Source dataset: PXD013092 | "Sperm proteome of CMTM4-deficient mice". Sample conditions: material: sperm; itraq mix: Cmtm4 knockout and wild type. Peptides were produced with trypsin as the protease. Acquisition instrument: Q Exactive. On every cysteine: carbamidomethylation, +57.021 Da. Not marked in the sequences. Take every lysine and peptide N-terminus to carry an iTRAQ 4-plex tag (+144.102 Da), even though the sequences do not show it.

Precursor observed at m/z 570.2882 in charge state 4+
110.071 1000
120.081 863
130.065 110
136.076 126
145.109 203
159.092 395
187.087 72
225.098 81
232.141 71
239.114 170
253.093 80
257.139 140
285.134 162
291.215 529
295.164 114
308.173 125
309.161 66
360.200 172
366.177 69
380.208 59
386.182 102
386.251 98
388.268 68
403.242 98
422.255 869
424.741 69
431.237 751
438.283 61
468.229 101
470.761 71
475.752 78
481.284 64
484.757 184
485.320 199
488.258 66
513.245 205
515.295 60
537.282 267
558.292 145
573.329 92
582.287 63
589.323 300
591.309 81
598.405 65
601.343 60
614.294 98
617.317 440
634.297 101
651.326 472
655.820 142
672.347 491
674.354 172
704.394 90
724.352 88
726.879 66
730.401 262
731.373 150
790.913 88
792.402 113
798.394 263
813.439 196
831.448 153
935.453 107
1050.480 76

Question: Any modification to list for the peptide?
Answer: Modifications to report: none.

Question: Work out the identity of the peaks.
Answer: 110.071 = imm H | 120.081 = imm F | 145.109 = intact tag | 159.092 = imm W | 225.098 = internal DH-CO | 232.141 = b1+ | 239.114 = internal TH | 253.093 = internal DH | 257.139 = internal HF-CO | 285.134 = internal HF | 291.215 = y1+ | 360.200 = b2+ | 366.177 = internal LDH | 386.182 = internal QAW | 403.242 = a3+ | 422.255 = y2+ | 431.237 = b3+ | 468.229 = y6++ | 475.752 = b7-H2O++ | 484.757 = b7++ | 513.245 = internal HFLD | 537.282 = y3+ | 558.292 = b8++ | 582.287 = y8++ | 589.323 = a4+ | 617.317 = b4+ | 634.297 = y4-NH3+ | 651.326 = y4+ | 655.820 = y9++ | 672.347 = b10++ | 724.352 = y10++ | 730.401 = b5+ | 798.394 = y5+ | 813.439 = b6-H2O+ | 831.448 = b6+ | 935.453 = y6+ | 1050.480 = y7+

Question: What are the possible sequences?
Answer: SQAWLTHFLDHFNDMK
Assignment confidence: 99%

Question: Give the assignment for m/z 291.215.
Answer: You are looking at y1+ at m/z 291.215, which corresponds to the last residue (K), charge 1+.